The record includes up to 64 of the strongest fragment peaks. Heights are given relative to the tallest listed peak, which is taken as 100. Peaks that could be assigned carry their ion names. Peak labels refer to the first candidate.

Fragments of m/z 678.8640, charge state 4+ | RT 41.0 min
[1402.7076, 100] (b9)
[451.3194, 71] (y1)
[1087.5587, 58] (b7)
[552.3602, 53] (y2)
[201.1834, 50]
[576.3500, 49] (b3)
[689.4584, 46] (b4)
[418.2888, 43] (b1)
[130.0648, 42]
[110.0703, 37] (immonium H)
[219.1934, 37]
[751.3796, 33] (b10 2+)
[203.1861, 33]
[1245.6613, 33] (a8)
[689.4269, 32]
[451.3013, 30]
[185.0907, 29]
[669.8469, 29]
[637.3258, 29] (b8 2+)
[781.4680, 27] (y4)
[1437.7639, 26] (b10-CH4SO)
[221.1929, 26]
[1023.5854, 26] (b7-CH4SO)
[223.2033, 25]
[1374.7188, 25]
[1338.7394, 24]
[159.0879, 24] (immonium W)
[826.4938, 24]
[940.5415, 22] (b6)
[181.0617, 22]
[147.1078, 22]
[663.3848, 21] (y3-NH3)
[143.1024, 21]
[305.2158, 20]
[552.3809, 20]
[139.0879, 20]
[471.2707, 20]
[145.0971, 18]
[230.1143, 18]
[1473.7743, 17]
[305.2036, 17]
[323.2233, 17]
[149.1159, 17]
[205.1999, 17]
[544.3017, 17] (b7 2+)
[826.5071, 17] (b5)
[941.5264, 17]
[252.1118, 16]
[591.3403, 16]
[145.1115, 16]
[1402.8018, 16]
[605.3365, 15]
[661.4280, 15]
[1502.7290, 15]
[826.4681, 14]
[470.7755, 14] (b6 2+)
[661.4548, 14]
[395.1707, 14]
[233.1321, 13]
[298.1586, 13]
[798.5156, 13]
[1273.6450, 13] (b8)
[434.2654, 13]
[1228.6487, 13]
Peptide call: [+304.2054]-LTGLHNM[+15.9949]WEVLESTTQTK[+304.2054] (0.99)
Modifications: an iTRAQ 8-plex tag on the N-terminus, oxidation on M7 and an iTRAQ 8-plex tag on K18; Formula: C105[13C]14H194N30[15N]2O37S; Precursor mass error: -5.3 ppm; Intensity explained: 46%

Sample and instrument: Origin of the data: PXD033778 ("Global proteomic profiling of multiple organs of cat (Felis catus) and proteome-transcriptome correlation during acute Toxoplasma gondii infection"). The sample derives from Felis catus. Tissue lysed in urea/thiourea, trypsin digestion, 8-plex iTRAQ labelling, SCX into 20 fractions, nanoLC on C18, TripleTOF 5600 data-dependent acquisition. Recorded for this sample: time: 7 days post-infection. Cleaved with trypsin. Instrument = TripleTOF 5600.